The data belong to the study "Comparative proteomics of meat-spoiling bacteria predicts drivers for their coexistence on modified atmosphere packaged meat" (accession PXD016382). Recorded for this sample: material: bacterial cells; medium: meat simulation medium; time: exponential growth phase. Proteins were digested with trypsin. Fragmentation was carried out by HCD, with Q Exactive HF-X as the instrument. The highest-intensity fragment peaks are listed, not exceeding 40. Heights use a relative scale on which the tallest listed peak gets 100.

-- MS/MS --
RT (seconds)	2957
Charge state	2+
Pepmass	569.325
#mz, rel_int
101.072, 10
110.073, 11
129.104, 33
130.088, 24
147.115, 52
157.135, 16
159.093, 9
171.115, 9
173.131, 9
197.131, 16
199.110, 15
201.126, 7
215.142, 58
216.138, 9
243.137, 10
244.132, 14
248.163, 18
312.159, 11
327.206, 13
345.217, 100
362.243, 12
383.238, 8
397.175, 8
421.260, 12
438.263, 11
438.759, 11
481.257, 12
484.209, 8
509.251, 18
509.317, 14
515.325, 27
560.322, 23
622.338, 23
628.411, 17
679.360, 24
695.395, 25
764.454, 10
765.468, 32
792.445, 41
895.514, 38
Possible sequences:
1. EISLWFSKK, 0.99
Modifications: none
Molecular formula: C55H84N12O14
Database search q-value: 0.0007
Protein match: MFS transporter (KIJ07_04690, A0ABS7V2V4)
Protein positions: 142-150
Taxon: Leuconostoc gelidum
Neutral mass: 1136.635 Da
Stretches of unproven order: E1-I2, S3-L4, S7-K8
Ions assigned: 345.22 y3-NH3, 215.14 a2, 147.12 y1, 895.51 y7, 129.10 y1-H2O, 695.40 y5, 130.09 y1-NH3, 560.32 p-H2O^2, 509.32 y4, 362.24 y3, 312.16 b3-H2O, 243.14 b2, 159.09 imm. W, 216.14 internal SK, 173.13 internal IS-CO, 201.13 internal IS